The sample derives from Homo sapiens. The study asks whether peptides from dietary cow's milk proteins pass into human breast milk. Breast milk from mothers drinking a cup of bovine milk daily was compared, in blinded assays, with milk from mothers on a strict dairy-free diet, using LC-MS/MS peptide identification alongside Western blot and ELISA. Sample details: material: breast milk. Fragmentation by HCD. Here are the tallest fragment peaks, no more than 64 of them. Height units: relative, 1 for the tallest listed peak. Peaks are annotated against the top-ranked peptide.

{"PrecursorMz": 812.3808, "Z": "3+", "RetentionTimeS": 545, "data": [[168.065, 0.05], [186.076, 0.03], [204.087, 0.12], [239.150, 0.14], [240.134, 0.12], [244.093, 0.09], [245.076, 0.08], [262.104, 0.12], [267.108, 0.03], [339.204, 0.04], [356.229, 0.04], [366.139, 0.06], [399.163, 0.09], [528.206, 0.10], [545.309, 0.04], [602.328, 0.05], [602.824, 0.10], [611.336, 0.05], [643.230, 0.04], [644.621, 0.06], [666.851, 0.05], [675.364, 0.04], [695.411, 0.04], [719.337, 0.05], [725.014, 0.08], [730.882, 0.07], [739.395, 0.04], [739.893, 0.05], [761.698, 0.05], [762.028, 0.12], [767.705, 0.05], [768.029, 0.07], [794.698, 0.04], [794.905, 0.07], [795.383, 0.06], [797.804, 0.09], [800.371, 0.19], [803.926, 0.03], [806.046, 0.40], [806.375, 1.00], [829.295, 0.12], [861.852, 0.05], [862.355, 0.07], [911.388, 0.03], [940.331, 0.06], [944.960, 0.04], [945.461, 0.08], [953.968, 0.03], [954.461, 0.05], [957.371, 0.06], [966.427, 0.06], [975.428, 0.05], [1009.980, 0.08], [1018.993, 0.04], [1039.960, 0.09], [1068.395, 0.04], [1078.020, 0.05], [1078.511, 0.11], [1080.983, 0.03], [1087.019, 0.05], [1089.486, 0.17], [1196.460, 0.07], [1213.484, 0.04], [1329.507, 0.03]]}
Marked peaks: 262.10 y2 +QD; 399.16 y3 +H; 528.21 y4 +E; 643.23 y5 +D; 829.30 y7 +GE; 1213.48 y10 +QQQ; 797.80 y13 2+ +HED; 861.85 y14 2+ +K; 911.39 y15 2+ +V; 975.43 y16 2+ +K; 1039.96 y17 2+ +E; 1089.49 y18 2+ +V; 356.23 b3 +QKV; 611.34 b10 2+; 675.36 b11 2+ +Q; 739.40 b12 2+ +Q; 953.97 b16 2+; 1087.02 b18 2+ +EH; 244.09 y2-H2O; 245.08 y2-NH3; 940.33 y8-NH3; 1068.40 y9-NH3; 1196.46 y10-NH3; 966.43 y16-H2O 2+; 1080.98 y18-NH3 2+; 239.15 b2-H2O; 240.13 b2-NH3; 339.20 b3-NH3; 695.41 b6-NH3; 545.31 b9-NH3 2+; 602.33 b10-H2O 2+; 602.82 b10-NH3 2+; 666.85 b11-NH3 2+; 730.88 b12-NH3 2+; 794.91 b13-NH3 2+; 944.96 b16-H2O 2+; 945.46 b16-NH3 2+; 1009.98 b17-NH3 2+; 1078.02 b18-H2O 2+; 1078.51 b18-NH3 2+; 806.05 parent-H2O 3+; 806.38 parent-NH3 3+; 267.11 internal HE; 739.89 b12 2+ isotope; 862.36 y14 2+ isotope
Suggested sequence: QKVEKVKHEDQQQGEDEHQD via the M+1 peak
Confidence: high
Mods: none
Molecular formula: C99H156N32O40
Calculated monoisotopic mass: 2433.1157 Da
Bond coverage: 14 of 19
Protein's organism: Homo sapiens